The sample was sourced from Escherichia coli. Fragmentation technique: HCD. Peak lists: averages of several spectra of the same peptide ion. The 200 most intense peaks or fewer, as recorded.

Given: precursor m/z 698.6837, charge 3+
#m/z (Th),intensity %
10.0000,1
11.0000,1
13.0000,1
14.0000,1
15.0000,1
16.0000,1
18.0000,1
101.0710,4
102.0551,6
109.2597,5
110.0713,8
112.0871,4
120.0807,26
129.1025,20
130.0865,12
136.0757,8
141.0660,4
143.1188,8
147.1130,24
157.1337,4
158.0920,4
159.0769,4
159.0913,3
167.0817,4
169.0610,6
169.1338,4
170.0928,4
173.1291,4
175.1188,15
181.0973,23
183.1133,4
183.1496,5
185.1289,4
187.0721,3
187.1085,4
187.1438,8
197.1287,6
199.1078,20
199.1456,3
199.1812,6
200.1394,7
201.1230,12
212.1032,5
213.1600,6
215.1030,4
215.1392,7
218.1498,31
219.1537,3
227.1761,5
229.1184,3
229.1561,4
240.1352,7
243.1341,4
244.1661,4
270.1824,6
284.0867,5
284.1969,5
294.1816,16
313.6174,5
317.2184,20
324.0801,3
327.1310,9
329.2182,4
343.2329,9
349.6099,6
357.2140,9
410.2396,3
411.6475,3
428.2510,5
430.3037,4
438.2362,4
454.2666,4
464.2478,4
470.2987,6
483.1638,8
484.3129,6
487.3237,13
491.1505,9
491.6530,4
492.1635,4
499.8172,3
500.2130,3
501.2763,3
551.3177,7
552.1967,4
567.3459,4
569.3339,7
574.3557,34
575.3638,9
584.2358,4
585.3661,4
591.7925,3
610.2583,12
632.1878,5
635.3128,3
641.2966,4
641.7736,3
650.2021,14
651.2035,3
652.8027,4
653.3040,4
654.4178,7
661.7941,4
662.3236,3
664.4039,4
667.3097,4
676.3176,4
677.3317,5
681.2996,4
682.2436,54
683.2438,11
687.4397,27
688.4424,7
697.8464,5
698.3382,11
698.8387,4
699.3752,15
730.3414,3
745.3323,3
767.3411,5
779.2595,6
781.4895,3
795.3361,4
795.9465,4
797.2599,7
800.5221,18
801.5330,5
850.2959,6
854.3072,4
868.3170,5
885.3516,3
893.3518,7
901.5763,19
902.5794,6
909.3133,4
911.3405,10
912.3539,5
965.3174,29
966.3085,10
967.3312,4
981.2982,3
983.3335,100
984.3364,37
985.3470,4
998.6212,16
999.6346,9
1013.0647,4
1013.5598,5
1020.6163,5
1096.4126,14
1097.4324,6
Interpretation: EGDPNDFADIPTLLSGLVAK and a sodium ion in place of a proton (+21.982 Da), position not fixed by the fragments
Conf.: very high, 99%
Source protein: Putative carboxymethylenebutenolidase (ysgA, P56262)
Residues: 95-114
Fragment annotation:
a1: 102.0551
F immonium: 120.0807
y1-H2O: 129.1025
y1-NH3: 130.0865
y1: 147.1130
a2: 159.0769
b2-H2O: 169.0610
internal PT-H2O: 181.0973
b2: 187.0721
internal TL-CO: 187.1438
internal TL-H2O: 197.1287
internal PT: 199.1078
internal LL-CO: 199.1812
y2-H2O: 200.1394
y2-NH3: 201.1230
internal PN: 212.1032
internal LV: 213.1600
internal TL: 215.1392
y2: 218.1498
y2 iso1: 219.1537
internal LL: 227.1761
internal DI: 229.1184
y5 2+: 244.1661
internal GLV: 270.1824
internal LVA: 284.1969
y3: 317.2184
b3: 324.0801
internal PND: 327.1310
internal SGLV: 357.2140
y4: 430.3037
y5-NH3: 470.2987
y5: 487.3237
y10 2+: 499.8172
internal PTLLSG: 569.3339
y6: 574.3557
y6 iso1: 575.3638
b6-H2O: 632.1878
b6: 650.2021
b6 iso1: 651.2035
y7: 687.4397
y7 iso1: 688.4424
b7-H2O: 779.2595
y8: 800.5221
y8 iso1: 801.5330
b8-H2O: 850.2959
b8: 868.3170
y9: 901.5763
y9 iso1: 902.5794
b9-H2O: 965.3174
b9-NH3: 966.3085
b9: 983.3335
b9 iso1: 984.3364
b9 iso2: 985.3470
y10: 998.6212
y10 iso1: 999.6346
b10: 1096.4126
b10 iso1: 1097.4324